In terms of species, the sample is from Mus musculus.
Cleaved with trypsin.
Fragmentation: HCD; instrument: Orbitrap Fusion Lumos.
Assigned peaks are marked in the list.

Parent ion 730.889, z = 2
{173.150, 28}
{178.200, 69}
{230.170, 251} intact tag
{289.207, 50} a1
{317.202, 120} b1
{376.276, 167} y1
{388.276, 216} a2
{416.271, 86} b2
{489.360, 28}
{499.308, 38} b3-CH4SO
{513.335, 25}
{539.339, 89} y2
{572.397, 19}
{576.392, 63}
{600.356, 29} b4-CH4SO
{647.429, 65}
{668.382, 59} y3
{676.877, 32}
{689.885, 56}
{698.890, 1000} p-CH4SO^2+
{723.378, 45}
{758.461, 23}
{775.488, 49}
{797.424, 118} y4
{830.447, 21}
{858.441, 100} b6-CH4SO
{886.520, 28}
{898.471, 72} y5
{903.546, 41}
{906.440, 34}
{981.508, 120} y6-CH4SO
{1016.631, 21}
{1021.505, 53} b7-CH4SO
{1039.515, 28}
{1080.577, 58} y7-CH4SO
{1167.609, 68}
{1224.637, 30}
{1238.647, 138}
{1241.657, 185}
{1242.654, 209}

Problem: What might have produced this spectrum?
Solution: (+229.16)-SVM(+15.99)TEEYK(+229.16)
Estimated confidence: high, 99%
Runners-up: nothing close

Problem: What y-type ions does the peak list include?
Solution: y1, y2, y3, y4 and y5.